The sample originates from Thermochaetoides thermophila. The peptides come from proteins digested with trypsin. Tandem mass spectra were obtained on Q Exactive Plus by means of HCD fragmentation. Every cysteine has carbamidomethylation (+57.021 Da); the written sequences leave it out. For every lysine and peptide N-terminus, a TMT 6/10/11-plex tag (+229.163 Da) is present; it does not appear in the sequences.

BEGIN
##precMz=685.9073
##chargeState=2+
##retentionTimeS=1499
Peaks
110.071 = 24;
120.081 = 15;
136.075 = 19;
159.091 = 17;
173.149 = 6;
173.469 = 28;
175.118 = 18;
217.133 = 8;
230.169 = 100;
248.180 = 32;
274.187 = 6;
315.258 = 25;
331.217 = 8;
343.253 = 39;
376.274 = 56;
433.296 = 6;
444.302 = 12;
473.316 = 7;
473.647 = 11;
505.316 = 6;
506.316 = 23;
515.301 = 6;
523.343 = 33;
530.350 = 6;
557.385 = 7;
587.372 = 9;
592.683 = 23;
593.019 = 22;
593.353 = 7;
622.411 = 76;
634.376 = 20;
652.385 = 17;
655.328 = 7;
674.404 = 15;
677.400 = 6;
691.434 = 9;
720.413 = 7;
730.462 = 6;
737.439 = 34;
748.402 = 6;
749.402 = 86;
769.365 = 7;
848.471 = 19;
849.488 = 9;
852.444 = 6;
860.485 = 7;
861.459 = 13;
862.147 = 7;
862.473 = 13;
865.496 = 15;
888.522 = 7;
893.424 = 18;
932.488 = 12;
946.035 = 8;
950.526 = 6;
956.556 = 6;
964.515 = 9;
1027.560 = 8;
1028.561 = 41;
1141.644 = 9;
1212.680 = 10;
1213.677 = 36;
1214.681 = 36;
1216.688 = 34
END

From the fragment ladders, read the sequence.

The precursor sits at m/z 685.9073 with charge 2+, so the neutral mass is 1369.800 Da.

For the y series, read from the C-terminus and start from water plus a proton (19.018):
y1 376.274: +357.256 = K(+229.16)
y2 523.343: +147.069 = F
y3 622.411: +99.068 = V
y4 737.439: +115.028 = perhaps D
y5 865.496: +128.057 = Q
y6 1028.561: +163.065 = Y
Remaining mass between the last y ion and MH+: 342.25 = L/I with the terminal +229.16

Reading from the N-terminal end, the b series starts at a proton (1.007):
b1 343.253: +342.246 = L/I with the terminal +229.16
b2 506.316: +163.063 = Y
b3 634.376: +128.060 = Q
b4 749.402: +115.026 = perhaps D
b5 848.471: +99.069 = V
Last b ion to whole peptide (MH+, less water): 504.33 = a gap consistent with F + K(+229.16)

So far the sequence reads LYQ<gap 115.026>VFK, with masses in place of the unread parts. L stands for leucine or isoleucine, which have the same mass.

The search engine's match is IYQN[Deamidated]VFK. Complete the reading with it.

115.026 Da is N[Deamidated], whose residues add up to 115.027.
The whole peptide comes to 1369.801 Da, against 1369.800 measured.

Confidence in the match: 0.99
Assignments: 120.081 Imm-F; 136.075 Imm-Y; 230.169 whole tag; 315.258 a1; 343.253 b1; 376.274 y1; 506.316 b2; 523.343 y2; 622.411 y3; 634.376 b3; 677.400 prec-NH3++; 720.413 y4-NH3; 737.439 y4; 749.402 b4; 848.471 b5; 865.496 y5; 1028.561 y6